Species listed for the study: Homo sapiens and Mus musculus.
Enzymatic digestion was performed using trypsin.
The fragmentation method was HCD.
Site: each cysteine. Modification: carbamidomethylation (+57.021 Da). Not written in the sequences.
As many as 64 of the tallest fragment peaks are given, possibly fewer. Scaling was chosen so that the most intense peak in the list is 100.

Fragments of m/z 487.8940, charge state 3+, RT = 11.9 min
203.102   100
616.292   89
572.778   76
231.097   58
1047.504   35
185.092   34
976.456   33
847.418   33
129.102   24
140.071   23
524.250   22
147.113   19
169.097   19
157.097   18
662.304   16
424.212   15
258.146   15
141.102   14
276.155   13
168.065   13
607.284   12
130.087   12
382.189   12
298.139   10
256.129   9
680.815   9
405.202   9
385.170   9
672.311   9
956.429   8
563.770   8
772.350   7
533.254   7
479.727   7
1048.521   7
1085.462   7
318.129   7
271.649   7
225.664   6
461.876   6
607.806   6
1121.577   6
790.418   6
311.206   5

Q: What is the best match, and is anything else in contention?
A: TESPAEGKEQEEK
Reliability: 99%

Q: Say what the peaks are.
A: y1+ +K at 147.113, y2+ +E at 276.155, y3+ +E at 405.202, y3++ at 203.102, y4+ +Q at 533.254, y5+ +E at 662.304, y7+ +GK at 847.418, y7++ at 424.212, y8+ +E at 976.456, y9+ +A at 1047.504, y9++ at 524.250, y10++ +P at 572.778, y10+++ at 382.189, y11++ +S at 616.292, y12++ +E at 680.815, b2+ +TE at 231.097, b3+ +S at 318.129, y1-H2O+ at 129.102, y1-NH3+ at 130.087, y2-H2O+ at 258.146, y8-H2O++ at 479.727, y10-H2O++ at 563.770, y11-H2O++ at 607.284, y12-NH3++ at 672.311, internal PA-CO at 141.102, internal SP-CO at 157.097, internal PA at 169.097, internal SP at 185.092, internal SPA at 256.129, internal PAE at 298.139, internal ESPA at 385.170